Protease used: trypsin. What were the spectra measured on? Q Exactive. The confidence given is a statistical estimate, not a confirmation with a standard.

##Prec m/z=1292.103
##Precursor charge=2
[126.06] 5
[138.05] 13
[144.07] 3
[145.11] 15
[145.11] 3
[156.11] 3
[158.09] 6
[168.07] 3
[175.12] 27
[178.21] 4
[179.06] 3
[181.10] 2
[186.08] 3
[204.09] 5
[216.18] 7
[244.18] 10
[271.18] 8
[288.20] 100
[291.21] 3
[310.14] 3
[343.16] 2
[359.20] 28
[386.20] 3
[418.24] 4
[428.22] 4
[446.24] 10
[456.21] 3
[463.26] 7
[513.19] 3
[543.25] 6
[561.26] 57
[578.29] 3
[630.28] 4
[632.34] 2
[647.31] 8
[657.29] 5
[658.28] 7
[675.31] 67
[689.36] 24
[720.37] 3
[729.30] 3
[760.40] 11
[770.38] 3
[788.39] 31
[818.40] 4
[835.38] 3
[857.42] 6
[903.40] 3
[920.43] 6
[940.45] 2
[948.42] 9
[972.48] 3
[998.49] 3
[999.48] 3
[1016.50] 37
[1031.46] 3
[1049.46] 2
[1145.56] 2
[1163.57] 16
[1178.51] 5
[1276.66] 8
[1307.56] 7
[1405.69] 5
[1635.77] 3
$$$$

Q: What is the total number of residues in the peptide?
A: Length: 22 residues.

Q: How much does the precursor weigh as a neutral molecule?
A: That works out to 2582.191 Da: (m/z − 1.00728) × 2.

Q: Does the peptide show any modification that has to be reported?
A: Yep: an iTRAQ 4-plex tag on the N-terminus and carbamidomethylation on C7.

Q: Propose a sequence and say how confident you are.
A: (itraq4)-VDSDNLC(cam)TEEIFPTEGAGTDLR (99%)

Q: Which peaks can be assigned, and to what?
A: {"y2": 288.20, "b5": 675.31, "b4": 561.26, "y10": 1016.50, "b6": 788.39, "b2": 359.20, "y1": 175.12, "y7": 689.36, "y11": 1163.57, "tag ion": 145.11, "a6": 760.40, "b3": 446.24, "b1": 244.18, "b7": 948.42, "a5": 647.31, "y2-17": 271.18, "y12": 1276.66, "b5-17": 658.28, "a1": 216.18, "b10": 1307.56, "b4-18": 543.25, "a7": 920.43, "y1-17": 158.09, "b9": 1178.51, "b5-18": 657.29, "y13": 1405.69, "b3-18": 428.22, "a3": 418.24, "y8": 818.40, "y10-17": 999.48, "y10-18": 998.49, "b8-18": 1031.46, "b6-18": 770.38, "y3-17": 386.20, "y15": 1635.77, "int. PTEGA": 456.21, "int. DNL": 343.16, "y6": 632.34, "y11-18": 1145.56, "b8": 1049.46}

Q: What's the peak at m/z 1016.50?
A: m/z 1016.50 is labelled y10, which refers to the last 10 residues (PTEGAGTDLR), charge 1+.

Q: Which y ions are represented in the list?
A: y1, y2, y6, y7, y8, y10, y11, y12, y13 and y15.